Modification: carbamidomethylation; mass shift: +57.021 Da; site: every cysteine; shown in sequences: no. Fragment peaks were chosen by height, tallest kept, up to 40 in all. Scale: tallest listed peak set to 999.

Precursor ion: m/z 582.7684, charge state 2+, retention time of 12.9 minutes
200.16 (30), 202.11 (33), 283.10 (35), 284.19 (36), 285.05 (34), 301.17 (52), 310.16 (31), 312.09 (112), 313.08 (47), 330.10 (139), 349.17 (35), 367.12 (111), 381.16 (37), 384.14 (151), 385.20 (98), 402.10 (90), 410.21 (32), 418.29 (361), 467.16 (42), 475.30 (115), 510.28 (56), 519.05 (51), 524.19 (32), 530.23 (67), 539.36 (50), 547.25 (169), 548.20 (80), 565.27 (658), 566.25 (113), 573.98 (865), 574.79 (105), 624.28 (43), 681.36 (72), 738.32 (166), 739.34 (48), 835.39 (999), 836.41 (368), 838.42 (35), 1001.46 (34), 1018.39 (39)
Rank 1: AGSNPGGNEAYK
Match confidence: very strong
Next best: none close
PTMs: none
Formula: C48H73N15O19
Calculated mass: 1163.5207 Da
Intensity explained: 67%
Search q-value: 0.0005
Protein's organism: Bacillus subtilis
Neutral mass: 1163.522 Da
Residues whose order the peaks leave open: G2-S3
Fragment matches: 310.16 y2 +YK | 381.16 y3 +A | 510.28 y4 +E | 624.28 y5 +N | 681.36 y6 +G | 738.32 y7 +G | 835.39 y8 +P | 418.29 y8²⁺ | 475.30 y9²⁺ +N | 547.25 y11²⁺ +GS | 330.10 b4 | 1018.39 b11 | 312.09 b4-H2O | 410.21 b5-NH3 | 467.16 b6-NH3 | 524.19 b7-NH3 | 838.42 b10-NH3 | 1001.46 b11-NH3 | 573.98 prec-H2O²⁺ | 739.34 y7 M+1 | 836.41 y8 M+1

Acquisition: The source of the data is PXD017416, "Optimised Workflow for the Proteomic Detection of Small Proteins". The sample was taken from Bacillus subtilis subsp. subtilis str. 168. The sample: strain: 168 trp+; material: cells; extract: trypsin digest; method: LTQ Orbitrap Elite, CID. Proteolysis: trypsin. The method of fragmentation was CID. Low-resolution MS/MS; allow 0.5 m/z on fragment masses.